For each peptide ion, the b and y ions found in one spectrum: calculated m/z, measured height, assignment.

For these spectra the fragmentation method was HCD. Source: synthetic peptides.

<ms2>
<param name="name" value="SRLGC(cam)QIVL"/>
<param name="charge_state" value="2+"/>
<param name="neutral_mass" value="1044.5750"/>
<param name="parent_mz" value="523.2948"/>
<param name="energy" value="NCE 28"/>
<masses>132.10 231.17 244.14 287.64 351.67 357.22 408.21 414.25 457.75 574.28 702.34 815.42 914.49</masses>
<heights>13 25 3 2 31 1 34 2 7 5 63 100 24</heights>
<annotation>"y1+" "y2+" "b2+" "b5++" "b6++" "b3+" "b7++" "b4+" "b8++" "b5+" "b6+" "b7+" "b8+"</annotation>
</ms2>

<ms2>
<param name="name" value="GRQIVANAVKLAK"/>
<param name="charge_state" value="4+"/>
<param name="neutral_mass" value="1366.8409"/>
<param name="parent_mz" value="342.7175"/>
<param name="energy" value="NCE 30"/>
<masses>147.11 171.60 214.13 218.15 315.22 331.23 342.19 372.24 407.76 455.27 455.27 457.30 459.33 558.40 629.43 743.48 814.51</masses>
<heights>27 3 53 26 2 26 100 17 26 29 29 7 22 21 27 20 11</heights>
<annotation>"y1+" "b3++" "b2+" "y2+" "y6++" "y3+" "b3+" "y7++" "y8++" "b9++" "b4+" "y9++" "y4+" "y5+" "y6+" "y7+" "y8+"</annotation>
</ms2>

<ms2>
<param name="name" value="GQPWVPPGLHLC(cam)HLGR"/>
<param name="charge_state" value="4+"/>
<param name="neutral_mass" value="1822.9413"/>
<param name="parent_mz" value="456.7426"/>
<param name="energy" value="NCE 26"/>
<masses>175.12 186.09 232.14 298.16 345.22 387.21 419.56 446.73 452.58 482.28 503.27 531.78 546.96 580.31 628.84 642.31 678.37 755.40 771.41 892.46 1062.56 1159.62</masses>
<heights>1 16 2 3 3 3 36 7 3 3 1 7 11 32 100 3 19 4 1 2 1 4</heights>
<annotation>"y1+" "b2+" "y2+" "y7+++" "y3+" "y10+++" "y11+++" "y7++" "y12+++" "y4+" "y8++" "y9++" "y14+++" "y10++" "y11++" "y5+" "y12++" "y6+" "y13++" "y7+" "y9+" "y10+"</annotation>
</ms2>

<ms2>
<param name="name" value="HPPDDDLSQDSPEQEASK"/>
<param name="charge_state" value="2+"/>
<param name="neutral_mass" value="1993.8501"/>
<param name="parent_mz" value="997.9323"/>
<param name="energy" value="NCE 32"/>
<masses>147.11 234.14 235.12 305.18 434.22 447.20 562.28 604.25 677.25 788.38 790.34 875.41 880.88 881.36 929.40 990.44 1005.43 1118.50 1120.45 1205.53 1207.49 1318.61 1433.58 1561.64 1690.68 1760.75 1761.72 1857.80</masses>
<heights>6 16 50 15 12 3 6 3 4 18 5 26 8 2 100 7 4 2 11 7 14 6 9 3 4 12 6 3</heights>
<annotation>"y1+" "y2+" "b2+" "y3+" "y4+" "b4+" "y5+" "b11++" "b6+" "y7+" "b7+" "y8+" "y16++" "b16++" "y17++" "y9+" "b9+" "y10+" "b10+" "y11+" "b11+" "y12+" "b13+" "b14+" "b15+" "y16+" "b16+" "y17+"</annotation>
</ms2>

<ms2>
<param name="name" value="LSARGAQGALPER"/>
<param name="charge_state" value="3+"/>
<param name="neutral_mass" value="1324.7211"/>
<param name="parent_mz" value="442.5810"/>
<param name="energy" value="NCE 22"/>
<masses>175.12 201.11 201.12 257.65 278.66 304.16 321.68 342.69 371.20 385.71 401.21 406.72 428.26 463.26 514.30 527.79 556.32 563.31 585.34 606.83 642.36 684.38 741.40 770.42 812.44 925.52</masses>
<heights>4 12 4 9 1 1 1 10 10 2 100 26 1 8 30 3 7 47 8 94 31 9 9 1 38 6</heights>
<annotation>"y1+" "y3++" "b2+" "y4++" "b6++" "y2+" "y6++" "b7++" "b8++" "y7++" "y3+" "b9++" "b4+" "b10++" "y4+" "y10++" "b6+" "y11++" "y5+" "y12++" "y6+" "b7+" "b8+" "y7+" "b9+" "b10+"</annotation>
</ms2>